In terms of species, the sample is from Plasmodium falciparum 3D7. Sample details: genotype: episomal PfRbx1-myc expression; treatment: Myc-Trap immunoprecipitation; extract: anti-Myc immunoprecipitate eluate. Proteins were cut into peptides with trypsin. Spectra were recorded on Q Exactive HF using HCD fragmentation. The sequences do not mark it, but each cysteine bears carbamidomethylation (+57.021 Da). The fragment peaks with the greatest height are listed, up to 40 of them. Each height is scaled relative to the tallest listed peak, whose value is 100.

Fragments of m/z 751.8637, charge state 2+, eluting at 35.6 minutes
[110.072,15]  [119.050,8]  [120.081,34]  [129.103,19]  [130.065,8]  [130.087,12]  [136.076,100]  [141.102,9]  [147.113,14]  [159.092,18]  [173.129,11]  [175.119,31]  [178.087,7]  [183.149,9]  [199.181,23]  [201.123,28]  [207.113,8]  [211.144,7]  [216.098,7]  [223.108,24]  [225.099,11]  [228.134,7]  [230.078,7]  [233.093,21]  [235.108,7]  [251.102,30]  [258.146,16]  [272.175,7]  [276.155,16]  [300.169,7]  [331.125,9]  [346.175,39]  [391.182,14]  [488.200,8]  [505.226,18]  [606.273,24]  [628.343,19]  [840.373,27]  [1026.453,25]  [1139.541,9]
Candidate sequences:
1) YSIIWSFTNDEK, probability 0.99
Formula: C70H99N15O22 | Precursor error: +2.6 ppm | Bonds covered: 9 of 11 | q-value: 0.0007 | Measured neutral mass: 1501.713 Da | Order taken from the database: Y1-S2, S6-F7
Peak identities: 120.081 (Imm-F), 129.103 (y1-18), 130.087 (y1-17), 136.076 (Imm-Y), 147.113 (y1), 159.092 (Imm-W), 173.129 (int(SI-28)), 201.123 (int(SI)), 207.113 (int(SF-28)), 216.098 (int(TN)), 223.108 (a2), 230.078 (int(ND)), 233.093 (b2-18), 235.108 (int(SF)), 251.102 (b2), 258.146 (y2-18), 272.175 (int(IW-28)), 276.155 (y2), 300.169 (int(IW)), 331.125 (int(TND)), 346.175 (b3-18), 391.182 (y3), 488.200 (y4-17), 505.226 (y4), 606.273 (y5), 840.373 (y7), 1026.453 (y8), 1139.541 (y9)